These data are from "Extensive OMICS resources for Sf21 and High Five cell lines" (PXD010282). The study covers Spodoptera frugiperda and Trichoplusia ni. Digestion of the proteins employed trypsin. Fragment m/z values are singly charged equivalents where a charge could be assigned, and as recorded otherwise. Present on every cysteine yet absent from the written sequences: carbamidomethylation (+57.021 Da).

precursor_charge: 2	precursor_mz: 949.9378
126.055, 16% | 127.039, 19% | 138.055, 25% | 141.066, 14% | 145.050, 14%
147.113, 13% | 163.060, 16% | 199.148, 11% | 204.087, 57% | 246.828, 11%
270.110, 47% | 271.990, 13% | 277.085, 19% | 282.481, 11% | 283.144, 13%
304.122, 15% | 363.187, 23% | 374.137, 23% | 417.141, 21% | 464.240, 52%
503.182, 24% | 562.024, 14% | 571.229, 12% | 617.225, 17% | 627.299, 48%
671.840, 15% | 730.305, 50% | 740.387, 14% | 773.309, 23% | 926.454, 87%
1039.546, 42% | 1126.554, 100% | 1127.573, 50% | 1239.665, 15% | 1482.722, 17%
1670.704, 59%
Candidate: (+43.01)-PEM(+15.99)ENLSIGEIYTSEK, probability 60%
Measured neutral mass: 1897.861 Da
What each peak is: 141.066 (b1), 147.113 (y1), 270.110 (b2), 277.085 (internal EM(+15.99)), 363.187 (y3), 417.141 (b3), 464.240 (y4), 627.299 (y5), 740.387 (y6), 773.309 (b6), 926.454 (y8), 1039.546 (y9), 1126.554 (y10), 1239.665 (y11), 1482.722 (y13)